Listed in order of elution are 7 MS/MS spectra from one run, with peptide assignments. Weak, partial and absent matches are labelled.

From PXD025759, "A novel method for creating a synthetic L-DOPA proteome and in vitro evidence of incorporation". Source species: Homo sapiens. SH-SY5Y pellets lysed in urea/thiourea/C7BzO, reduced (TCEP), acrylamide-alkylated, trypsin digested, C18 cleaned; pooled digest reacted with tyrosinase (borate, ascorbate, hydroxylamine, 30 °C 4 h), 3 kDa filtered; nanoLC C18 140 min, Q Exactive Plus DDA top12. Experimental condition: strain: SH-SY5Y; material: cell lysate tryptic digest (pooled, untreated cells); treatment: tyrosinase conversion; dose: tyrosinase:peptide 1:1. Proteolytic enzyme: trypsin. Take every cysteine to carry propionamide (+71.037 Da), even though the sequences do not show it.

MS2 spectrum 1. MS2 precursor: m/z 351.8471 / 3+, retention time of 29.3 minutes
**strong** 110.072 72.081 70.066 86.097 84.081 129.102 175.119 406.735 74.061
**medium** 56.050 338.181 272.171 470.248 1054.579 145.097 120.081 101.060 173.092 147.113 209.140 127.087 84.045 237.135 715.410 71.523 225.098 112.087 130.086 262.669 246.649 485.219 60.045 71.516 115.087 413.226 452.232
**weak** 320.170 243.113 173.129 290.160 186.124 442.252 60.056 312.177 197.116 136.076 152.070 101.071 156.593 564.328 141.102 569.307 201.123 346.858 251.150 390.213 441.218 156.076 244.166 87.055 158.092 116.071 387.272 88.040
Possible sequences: {"HSLM[Oxidation]VGTHR": "95%"}
Mods: oxidation on M4
Share of listed intensity explained: 43%
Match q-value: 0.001
Protein's organism: Homo sapiens
Fragment ions:
60.045: S immonium
72.081: V immonium
74.061: T immonium
86.097: L/I immonium
110.072: H immonium
112.087: R-NH3 immonium
156.593: y2(2+)
158.092: y1-NH3
175.119: y1
225.098: b2
243.113: b4(2+)
312.177: y2
320.170: b3-H2O
338.181: b3
413.226: y3
452.232: y4-H2O
470.248: y4
485.219: b4

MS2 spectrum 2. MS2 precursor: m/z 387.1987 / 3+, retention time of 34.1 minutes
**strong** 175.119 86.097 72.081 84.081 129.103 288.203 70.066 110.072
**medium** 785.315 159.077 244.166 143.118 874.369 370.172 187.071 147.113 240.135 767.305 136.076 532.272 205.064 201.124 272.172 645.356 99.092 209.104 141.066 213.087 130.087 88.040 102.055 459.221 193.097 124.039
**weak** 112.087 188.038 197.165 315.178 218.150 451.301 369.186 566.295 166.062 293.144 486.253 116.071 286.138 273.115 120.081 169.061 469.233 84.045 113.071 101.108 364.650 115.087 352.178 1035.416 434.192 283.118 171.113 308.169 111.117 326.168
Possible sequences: no peptide assigned

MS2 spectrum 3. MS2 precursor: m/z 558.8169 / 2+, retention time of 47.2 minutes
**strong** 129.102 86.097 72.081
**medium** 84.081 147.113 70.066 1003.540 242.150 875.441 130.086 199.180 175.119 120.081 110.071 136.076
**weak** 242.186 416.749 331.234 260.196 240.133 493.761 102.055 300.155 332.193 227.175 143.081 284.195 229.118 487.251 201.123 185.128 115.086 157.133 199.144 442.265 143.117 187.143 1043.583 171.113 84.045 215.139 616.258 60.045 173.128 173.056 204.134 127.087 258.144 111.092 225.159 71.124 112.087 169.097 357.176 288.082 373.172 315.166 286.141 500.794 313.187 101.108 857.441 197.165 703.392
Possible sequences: unidentified

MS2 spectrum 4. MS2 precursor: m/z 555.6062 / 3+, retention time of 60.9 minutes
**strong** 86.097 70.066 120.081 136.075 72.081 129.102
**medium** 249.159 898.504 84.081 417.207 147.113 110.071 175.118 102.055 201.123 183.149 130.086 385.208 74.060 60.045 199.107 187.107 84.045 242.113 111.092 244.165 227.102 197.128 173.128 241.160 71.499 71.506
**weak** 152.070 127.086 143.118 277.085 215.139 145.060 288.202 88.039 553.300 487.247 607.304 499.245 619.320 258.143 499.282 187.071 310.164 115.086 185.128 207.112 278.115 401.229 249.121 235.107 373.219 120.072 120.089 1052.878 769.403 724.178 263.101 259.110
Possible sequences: no peptide assigned

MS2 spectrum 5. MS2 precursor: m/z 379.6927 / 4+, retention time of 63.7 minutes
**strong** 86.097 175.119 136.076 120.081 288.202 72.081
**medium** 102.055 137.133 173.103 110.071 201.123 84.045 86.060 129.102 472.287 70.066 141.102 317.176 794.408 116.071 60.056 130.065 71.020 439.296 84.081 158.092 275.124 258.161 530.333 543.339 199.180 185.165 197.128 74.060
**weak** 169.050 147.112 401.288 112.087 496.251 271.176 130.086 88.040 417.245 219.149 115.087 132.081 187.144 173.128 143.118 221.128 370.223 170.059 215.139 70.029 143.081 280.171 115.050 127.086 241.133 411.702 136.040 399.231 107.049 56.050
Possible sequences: none found

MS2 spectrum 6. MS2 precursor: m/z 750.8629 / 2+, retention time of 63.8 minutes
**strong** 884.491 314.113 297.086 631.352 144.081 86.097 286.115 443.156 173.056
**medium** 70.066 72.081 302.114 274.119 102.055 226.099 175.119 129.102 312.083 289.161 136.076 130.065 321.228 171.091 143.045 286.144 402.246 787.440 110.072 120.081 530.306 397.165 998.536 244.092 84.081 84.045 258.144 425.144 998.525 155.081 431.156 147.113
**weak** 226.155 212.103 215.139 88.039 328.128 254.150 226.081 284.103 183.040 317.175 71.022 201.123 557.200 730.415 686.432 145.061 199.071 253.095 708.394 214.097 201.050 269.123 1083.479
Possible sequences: no reliable match

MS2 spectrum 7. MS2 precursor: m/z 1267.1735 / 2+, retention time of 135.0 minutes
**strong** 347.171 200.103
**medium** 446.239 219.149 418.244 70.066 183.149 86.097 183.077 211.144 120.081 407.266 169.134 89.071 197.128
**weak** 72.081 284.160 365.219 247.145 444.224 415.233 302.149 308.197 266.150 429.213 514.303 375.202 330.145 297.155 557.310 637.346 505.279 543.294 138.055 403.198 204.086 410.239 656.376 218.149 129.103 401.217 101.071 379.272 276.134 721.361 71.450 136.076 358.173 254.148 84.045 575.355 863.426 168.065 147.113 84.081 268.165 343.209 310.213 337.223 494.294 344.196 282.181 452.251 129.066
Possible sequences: {"AQFVPLPVSVSVEFAVAATDCIAK": "90%"}
Mods: only the fixed ones
Share of listed intensity explained: 86%
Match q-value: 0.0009
Protein's organism: Bos taurus
Fragment ions:
70.066: P immonium
72.081: V immonium
84.045: E-H2O immonium
84.081: K-NH3 immonium
86.097: L/I immonium
101.071: Q immonium
120.081: F immonium
129.103: y1-H2O
147.113: y1
169.134: internal VP-CO
183.077: b2-NH3
183.149: internal PL-CO
197.128: internal VP
200.103: b2
211.144: internal PL
218.149: y2
219.149: internal FV-CO
247.145: internal FV
266.150: internal PVS-H2O
276.134: internal QF
284.160: internal PVS
308.197: internal PLP
310.213: internal VPL
330.145: b3-NH3
344.196: internal FVP
347.171: b3
375.202: internal QFV
407.266: internal VPLP
418.244: a4
429.213: b4-NH3
446.239: b4
494.294: internal PLPVS
505.279: y4
543.294: b5
656.376: b6
721.361: y6
863.426: y8